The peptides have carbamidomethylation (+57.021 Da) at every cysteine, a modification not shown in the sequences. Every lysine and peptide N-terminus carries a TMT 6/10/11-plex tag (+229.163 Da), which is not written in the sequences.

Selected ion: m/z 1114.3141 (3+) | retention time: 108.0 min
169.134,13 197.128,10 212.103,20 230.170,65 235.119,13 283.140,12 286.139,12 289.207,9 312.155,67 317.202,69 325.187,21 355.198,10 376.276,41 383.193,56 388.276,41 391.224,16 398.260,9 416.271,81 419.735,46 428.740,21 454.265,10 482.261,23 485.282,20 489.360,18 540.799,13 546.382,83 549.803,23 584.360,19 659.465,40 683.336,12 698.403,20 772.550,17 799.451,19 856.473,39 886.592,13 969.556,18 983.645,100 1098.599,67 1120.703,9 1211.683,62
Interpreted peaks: 376.276 (y1+), 489.360 (y2+), 546.382 (y3+), 659.465 (y4+), 772.550 (y5+), 886.592 (y6+), 983.645 (y7+), 1120.703 (y8+), 317.202 (b1+), 416.271 (b2+), 584.360 (b4+), 698.403 (b5+), 799.451 (b6+), 856.473 (b7+), 969.556 (b8+), 1098.599 (b9+), 1211.683 (b10+), 398.260 (b2-H2O+), 289.207 (a1+), 388.276 (a2+), 169.134 (internal-VP-CO), 197.128 (internal-VP), 212.103 (internal-PN), 235.119 (internal-HP), 283.140 (internal-PAN), 286.139 (internal-VDA), 312.155 (internal-PVD), 325.187 (internal-PNI), 383.193 (internal-PVDA), 482.261 (internal-PVDAV), 230.170 (intact tag)
Peptide: SVPANTGLELPVDAVVTLSQHPNIIGLK, probability 0.99
Molecular formula: C145[13C]8H256N36[15N]2O44 | Theoretical neutral mass: 3339.9172 Da | Error: +1.0 ppm | Share of listed intensity explained: 86% | Bond coverage: 17 of 27 | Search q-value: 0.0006 | Taxon: Mus musculus | Stretches of unproven order: P3-A4, P11-Q20

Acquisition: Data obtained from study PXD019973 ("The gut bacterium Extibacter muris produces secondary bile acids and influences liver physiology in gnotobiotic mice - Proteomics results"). Organism of origin: Mus musculus. The sample: material: liver. Digested with trypsin. These spectra were measured on Q Exactive HF.